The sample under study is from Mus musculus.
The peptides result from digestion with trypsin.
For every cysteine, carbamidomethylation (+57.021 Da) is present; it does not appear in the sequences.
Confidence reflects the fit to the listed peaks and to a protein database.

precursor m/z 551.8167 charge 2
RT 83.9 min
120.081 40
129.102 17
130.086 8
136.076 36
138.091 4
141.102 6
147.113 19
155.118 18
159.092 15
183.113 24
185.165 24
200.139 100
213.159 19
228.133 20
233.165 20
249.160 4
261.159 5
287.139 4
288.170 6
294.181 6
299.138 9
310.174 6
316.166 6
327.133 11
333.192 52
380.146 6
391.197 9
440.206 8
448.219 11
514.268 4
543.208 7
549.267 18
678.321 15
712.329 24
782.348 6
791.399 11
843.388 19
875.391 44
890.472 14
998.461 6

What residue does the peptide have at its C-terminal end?
The residue is lysine (K).

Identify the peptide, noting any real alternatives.
IVVLGSNSWK
Est. probability: 99%

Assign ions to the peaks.
147.113: y1, 333.192: y2, 678.321: y6, 791.399: y7, 890.472: y8, 213.159: b2, 129.102: y1-H2O, 130.086: y1-NH3, 316.166: y2-NH3, 185.165: a2, 159.092: W immonium
Likely interfering peptide: NLYYTDWK (2+), giving 228.133: b2, 391.197: b3, 448.219: y3, 549.267: y4, 712.329: y5, 875.391: y6